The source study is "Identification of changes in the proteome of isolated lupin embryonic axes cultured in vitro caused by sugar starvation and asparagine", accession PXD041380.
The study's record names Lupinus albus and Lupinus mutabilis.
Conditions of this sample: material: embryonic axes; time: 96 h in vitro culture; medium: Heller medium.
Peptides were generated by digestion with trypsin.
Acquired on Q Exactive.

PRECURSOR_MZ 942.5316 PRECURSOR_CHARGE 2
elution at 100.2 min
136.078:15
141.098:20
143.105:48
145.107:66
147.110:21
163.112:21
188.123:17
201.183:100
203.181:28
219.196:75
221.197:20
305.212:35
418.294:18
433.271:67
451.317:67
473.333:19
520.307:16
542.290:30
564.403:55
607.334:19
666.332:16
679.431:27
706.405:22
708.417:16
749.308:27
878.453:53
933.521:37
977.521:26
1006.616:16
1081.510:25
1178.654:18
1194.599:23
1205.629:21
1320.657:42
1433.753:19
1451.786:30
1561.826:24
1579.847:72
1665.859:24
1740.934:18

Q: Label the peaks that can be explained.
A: y1 +K[+304.2054] 451.32, y2 +L 564.40, y3 +D 679.43, y6 +VLD 1006.62, y8 +GD 1178.65, y11 +SSV 1451.79, b1 +[+304.2054]-Q 433.27, b2 +S 520.31, b3 +S 607.33, b4 +V 706.41, b6 +GD 878.45, b7 +V 977.52, b9 +LD 1205.63, b10 +D 1320.66, b11 +L 1433.75, parent-H2O^2+ 933.52, tag ion 305.21

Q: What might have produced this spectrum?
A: [+304.2054]-QSSVGDVLDDLK[+304.2054] (prob. 0.99)

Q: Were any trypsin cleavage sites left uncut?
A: None present.

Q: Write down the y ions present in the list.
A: y1, y2, y3, y6, y8 and y11.